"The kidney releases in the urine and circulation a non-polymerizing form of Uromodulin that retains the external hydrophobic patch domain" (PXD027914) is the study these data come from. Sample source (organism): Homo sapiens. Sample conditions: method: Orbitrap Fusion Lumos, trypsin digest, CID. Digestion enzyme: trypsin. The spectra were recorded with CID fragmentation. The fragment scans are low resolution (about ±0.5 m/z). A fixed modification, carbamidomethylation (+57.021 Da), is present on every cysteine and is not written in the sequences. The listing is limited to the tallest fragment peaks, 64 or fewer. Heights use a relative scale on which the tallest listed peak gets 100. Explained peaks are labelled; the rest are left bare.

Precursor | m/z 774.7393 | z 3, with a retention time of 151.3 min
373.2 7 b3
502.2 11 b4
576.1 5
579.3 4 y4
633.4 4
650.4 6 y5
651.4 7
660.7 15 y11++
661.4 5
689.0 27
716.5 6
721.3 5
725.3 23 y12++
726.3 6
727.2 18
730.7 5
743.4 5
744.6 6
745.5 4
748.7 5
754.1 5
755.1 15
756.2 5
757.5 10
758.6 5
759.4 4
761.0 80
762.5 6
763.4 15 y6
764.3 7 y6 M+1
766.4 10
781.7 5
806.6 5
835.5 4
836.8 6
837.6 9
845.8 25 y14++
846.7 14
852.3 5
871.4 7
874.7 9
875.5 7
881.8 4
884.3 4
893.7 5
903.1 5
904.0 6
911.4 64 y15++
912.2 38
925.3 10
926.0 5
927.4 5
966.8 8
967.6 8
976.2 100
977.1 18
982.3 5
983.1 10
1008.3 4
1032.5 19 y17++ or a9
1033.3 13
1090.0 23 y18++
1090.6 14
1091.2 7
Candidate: [Carbamyl]-TDLEMQIEGLKEELAYLRK
Estimated confidence: 85%
Precursor mass error: +1.0 ppm | Share of listed intensity explained: 27% | Protein match: Keratin, type I cytoskeletal 16 (KRT16, P08779) | Residues: 235-253 | Taxon: Homo sapiens | Neutral mass: 2321.196 Da | Residues the ladder does not order: D2-L3, Q6-I7, G9-E13, Y16-K19